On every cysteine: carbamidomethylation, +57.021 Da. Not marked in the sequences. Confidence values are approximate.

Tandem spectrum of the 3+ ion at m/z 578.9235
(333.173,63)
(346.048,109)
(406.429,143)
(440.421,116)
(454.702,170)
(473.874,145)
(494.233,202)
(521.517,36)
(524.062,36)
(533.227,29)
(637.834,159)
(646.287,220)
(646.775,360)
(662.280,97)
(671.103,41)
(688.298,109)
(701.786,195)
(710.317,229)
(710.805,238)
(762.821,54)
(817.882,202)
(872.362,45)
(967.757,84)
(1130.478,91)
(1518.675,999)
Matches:
  TDVQAGEERSEENDR: 90%
Modifications: none; Elemental formula: C66H107N23O32; Error: +2.0 ppm; Bonds covered: 5 of 14; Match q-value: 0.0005; Protein match: Ribonuclease E (rne, Q57DJ7); Position in protein: 655-669; Protein's organism: Brucella abortus; Observed mass: 1733.749 Da; Residues whose order the peaks leave open: T1-D2, A5-S10, E12-R15
Assigned peaks:
(333.173,63) (unassigned)
(346.048,109) (unassigned)
(406.429,143) (unassigned)
(440.421,116) (unassigned)
(454.702,170) (unassigned)
(473.874,145) (unassigned)
(494.233,202) (unassigned)
(521.517,36) (unassigned)
(524.062,36) (unassigned)
(533.227,29) (y4)
(637.834,159) (unassigned)
(646.287,220) (y11²⁺)
(646.775,360) (unassigned)
(662.280,97) (y5)
(671.103,41) (unassigned)
(688.298,109) (unassigned)
(701.786,195) (y12-NH3²⁺)
(710.317,229) (y12²⁺)
(710.805,238) (unassigned)
(762.821,54) (unassigned)
(817.882,202) (unassigned)
(872.362,45) (unassigned)
(967.757,84) (unassigned)
(1130.478,91) (unassigned)
(1518.675,999) (y13)

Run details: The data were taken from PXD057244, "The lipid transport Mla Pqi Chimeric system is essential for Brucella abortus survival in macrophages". Source organism: Brucella abortus. Sample details: material: cell lysate; extract: Strep-tag affinity pull-down of MpcA (MagStrep XT beads). The sample was digested using trypsin. The data come from timsTOF Pro.